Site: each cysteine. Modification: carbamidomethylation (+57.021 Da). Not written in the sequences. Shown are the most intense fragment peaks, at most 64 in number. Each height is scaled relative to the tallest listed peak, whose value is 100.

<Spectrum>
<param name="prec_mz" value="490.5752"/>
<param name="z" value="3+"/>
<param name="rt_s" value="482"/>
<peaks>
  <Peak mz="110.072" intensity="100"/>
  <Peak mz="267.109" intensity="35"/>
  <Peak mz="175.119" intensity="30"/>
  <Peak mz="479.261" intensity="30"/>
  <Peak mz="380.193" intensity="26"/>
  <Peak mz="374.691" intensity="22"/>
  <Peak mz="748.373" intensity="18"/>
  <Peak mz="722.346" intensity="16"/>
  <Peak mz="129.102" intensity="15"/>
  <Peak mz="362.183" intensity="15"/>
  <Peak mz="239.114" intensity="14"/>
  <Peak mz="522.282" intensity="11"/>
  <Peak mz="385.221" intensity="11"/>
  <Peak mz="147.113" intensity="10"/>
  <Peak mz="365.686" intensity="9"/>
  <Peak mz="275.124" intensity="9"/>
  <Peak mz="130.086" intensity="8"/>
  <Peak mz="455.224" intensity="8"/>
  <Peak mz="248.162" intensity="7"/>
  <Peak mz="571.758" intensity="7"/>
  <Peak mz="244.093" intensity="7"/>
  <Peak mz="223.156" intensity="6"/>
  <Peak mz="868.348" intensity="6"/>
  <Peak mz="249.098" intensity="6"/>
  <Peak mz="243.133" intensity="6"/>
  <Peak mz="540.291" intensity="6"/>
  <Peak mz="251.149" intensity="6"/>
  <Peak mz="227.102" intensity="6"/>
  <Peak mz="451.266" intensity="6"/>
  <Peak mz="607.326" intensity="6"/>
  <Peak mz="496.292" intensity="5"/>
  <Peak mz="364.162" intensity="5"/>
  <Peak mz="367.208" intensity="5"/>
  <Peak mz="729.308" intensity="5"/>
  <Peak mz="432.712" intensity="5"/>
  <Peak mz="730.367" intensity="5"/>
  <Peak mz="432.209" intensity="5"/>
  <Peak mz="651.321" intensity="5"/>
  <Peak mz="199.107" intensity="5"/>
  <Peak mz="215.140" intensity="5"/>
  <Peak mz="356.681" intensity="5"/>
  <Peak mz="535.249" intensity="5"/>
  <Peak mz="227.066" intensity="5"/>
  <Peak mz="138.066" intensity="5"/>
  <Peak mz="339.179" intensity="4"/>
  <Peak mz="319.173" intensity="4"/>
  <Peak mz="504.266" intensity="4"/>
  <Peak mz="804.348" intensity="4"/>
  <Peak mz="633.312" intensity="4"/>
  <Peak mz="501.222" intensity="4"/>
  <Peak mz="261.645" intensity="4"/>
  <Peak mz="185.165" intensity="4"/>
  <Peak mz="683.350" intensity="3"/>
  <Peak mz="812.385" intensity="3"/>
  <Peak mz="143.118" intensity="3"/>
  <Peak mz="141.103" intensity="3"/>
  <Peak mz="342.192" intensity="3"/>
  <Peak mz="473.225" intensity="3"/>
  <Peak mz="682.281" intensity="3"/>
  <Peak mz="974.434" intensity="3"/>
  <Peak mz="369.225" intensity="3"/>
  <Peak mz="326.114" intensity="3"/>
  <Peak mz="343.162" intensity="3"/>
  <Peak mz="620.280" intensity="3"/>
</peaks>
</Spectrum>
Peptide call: HELVQDPEHHTK, 0.99
PTMs: none
Formula: C63H96N20O21
Mass error: -1.4 ppm
Share of listed intensity explained: 74%
Cleavages seen: 10 of 11
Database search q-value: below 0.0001
Observed mass: 1468.704 Da
Order not fixed by the main ion series: H1-E2
What each peak is:
147.113 y1
248.162 y2
385.221 y3
522.282 y4
261.645 y4^2
651.321 y5
748.373 y6
374.691 y6^2
267.109 b2
380.193 b3
479.261 b4
607.326 b5
722.346 b6
129.102 y1-H2O
130.086 y1-NH3
367.208 y3-H2O
504.266 y4-H2O
633.312 y5-H2O
730.367 y6-H2O
365.686 y6-H2O^2
974.434 y8-NH3
249.098 b2-H2O
362.183 b3-H2O
239.114 a2
451.266 a4
199.107 int(PE-CO)
215.140 int(EL-CO)
227.102 int(PE)
243.133 int(EL)
244.093 int(QD)
275.124 int(HH)
343.162 int(VQD)
364.162 int(PEH)
501.222 int(PEHH)
110.072 H immonium

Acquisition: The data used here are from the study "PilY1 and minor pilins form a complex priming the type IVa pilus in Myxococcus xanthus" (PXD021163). The specimen is from Myxococcus xanthus DK 1622. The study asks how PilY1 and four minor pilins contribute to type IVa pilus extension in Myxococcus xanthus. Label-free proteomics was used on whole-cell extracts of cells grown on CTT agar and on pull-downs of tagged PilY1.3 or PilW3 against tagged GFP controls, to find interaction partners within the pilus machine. The sample: strain: DK1622 derivative. Digestion was done with trypsin. Tandem mass spectra were obtained on Q Exactive.